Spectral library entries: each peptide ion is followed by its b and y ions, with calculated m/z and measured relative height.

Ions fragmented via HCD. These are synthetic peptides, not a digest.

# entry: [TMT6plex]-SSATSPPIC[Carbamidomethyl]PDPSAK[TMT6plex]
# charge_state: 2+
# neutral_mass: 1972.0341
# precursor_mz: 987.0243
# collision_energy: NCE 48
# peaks
404.23,1000 [b2] 475.27,870 [b3] 317.20,680 [b1] 631.40,470 [y4] 576.32,430 [b4]
376.28,220 [y1] 663.35,190 [b5] 534.34,170 [y3] 843.48,20 [y6] 760.40,10 [b6]
//

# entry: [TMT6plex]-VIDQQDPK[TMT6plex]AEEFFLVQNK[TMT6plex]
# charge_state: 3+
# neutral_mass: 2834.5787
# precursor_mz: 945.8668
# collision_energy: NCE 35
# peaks
928.49,1000 [b6] 954.55,900 [y12²⁺] 557.35,550 [b3] 329.24,390 [b1] 618.38,310 [y3]
490.32,220 [y2] 376.28,200 [y1] 717.45,200 [y4] 442.32,180 [b2] 856.47,180 [b11²⁺]
830.53,160 [y5] 1003.54,160 [b13²⁺] 930.00,130 [b12²⁺] 813.47,120 [b5] 685.41,100 [b4]
791.95,100 [b10²⁺] 977.60,100 [y6] 1060.08,100 [b14²⁺] 1124.67,90 [y7] 1382.75,80 [y9]
1453.79,80 [y10] 691.91,70 [b8²⁺] 1253.71,60 [y8] 727.42,50 [b9²⁺] 1109.61,50 [b15²⁺]
1140.13,50 [y15²⁺] 1197.64,30 [y16²⁺] 1254.18,30 [y17²⁺] 906.03,20 [y11²⁺] 1012.07,20 [y13²⁺]
1173.64,20 [b16²⁺] 1908.10,20 [y12] 1859.00,10 [b12]
//

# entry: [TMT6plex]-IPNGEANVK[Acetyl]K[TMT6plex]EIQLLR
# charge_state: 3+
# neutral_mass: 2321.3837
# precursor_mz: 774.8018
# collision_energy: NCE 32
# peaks
990.58,1000 [y15²⁺] 343.25,720 [b1] 175.12,170 [y1] 792.00,110 [y11²⁺] 1074.64,70 [b15²⁺]
642.43,60 [y5] 840.99,60 [b11²⁺] 961.56,60 [b13²⁺] 649.92,50 [y8²⁺] 740.41,50 [b5]
756.48,50 [y10²⁺] 942.05,50 [y14²⁺] 771.47,40 [y6] 776.47,40 [b10²⁺] 885.03,40 [y13²⁺]
897.53,40 [b12²⁺] 1018.10,40 [b14²⁺] 529.35,30 [y4] 699.46,30 [y9²⁺] 811.45,30 [b6]
925.49,30 [b7] 1128.73,30 [y7] 288.20,20 [y2] 401.29,20 [y3] 564.87,20 [y7²⁺]
611.37,20 [b4] 1024.56,20 [b8] 1298.84,20 [y8] 554.35,10 [b3]
//

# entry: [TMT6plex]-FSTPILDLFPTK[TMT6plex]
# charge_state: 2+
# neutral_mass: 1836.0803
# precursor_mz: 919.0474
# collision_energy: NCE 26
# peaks
574.38,1000 [y3] 565.32,650 [b3] 1003.57,620 [b7] 834.53,580 [y5] 1272.78,580 [y9]
1263.72,530 [b9] 1116.65,280 [b8] 721.44,250 [y4] 377.24,230 [b1] 949.56,200 [y6]
888.54,190 [b6] 775.46,160 [b5] 1460.86,150 [y11] 464.27,140 [b2] 376.28,130 [y1]
1062.64,130 [y7] 1461.82,110 [b11] 1373.82,80 [y10] 636.89,40 [y9²⁺] 477.32,30 [y2]
1175.72,30 [y8]
//

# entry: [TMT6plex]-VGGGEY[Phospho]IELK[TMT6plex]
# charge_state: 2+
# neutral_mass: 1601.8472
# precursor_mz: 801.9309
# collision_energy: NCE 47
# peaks
376.28,1000 [y1] 329.24,870 [b1] 629.35,710 [b5] 386.26,510 [b2] 489.36,440 [y2]
443.28,280 [b3] 500.30,260 [b4] 618.40,210 [y3] 872.38,160 [b6] 731.49,80 [y4]
985.46,30 [b7] 1114.50,30 [b8]
//